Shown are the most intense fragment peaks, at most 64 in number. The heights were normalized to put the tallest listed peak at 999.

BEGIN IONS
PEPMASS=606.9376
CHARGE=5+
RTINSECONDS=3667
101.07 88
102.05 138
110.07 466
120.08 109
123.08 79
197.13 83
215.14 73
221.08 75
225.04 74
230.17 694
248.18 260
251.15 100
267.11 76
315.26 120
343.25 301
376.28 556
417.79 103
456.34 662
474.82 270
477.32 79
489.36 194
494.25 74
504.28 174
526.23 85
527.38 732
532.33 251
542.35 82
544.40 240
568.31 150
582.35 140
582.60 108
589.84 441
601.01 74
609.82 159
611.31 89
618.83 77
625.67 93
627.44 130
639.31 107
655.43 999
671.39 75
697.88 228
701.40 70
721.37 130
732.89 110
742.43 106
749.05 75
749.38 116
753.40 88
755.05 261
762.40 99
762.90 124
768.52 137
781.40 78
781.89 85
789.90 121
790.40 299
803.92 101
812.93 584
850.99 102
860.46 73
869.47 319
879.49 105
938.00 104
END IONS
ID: (tmt)-ILAQITGTEHLTESEN(deam)DNTK(tmt)K(tmt) (prob. 0.95)
Chemical formula: C122[13C]12H223N30[15N]3O45 | Calculated monoisotopic mass: 3029.6489 Da | Cleavages seen: 16 of 20 | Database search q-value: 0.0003 | Protein's organism: Mus musculus | Precursor neutral mass: 3029.652 Da | Order taken from the database: G7-E9, S14-E15, T19-K20
Fragment annotation: 101.07 -> imm. Q, 102.05 -> imm. E, 110.07 -> imm. H, 197.13 -> IT-H2O internal, 215.14 -> IT internal, 230.17 -> whole tag, 251.15 -> HL internal, 267.11 -> EH internal, 315.26 -> a(1)+, 343.25 -> b(1)+, 376.28 -> y(1)+, 417.79 -> y(3)++, 456.34 -> b(2)+, 474.82 -> y(4)++, 527.38 -> b(3)+, 532.33 -> y(5)++, 589.84 -> y(6)++, 625.67 -> y(12)+++, 627.44 -> a(4)+, 655.43 -> b(4)+, 697.88 -> y(8)++, 721.37 -> y(15)+++, 753.40 -> y(9)-H2O++, 755.05 -> y(16)+++, 762.40 -> y(9)++, 762.90 -> y(9)++ isotope, 768.52 -> b(5)+, 803.92 -> y(10)-H2O++, 812.93 -> y(10)++, 860.46 -> y(11)-H2O++, 869.47 -> y(11)++, 938.00 -> y(12)++

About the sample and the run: In terms of species, the sample is from Mus musculus. enzyme=trypsin. MS/MS acquired on Orbitrap Fusion Lumos.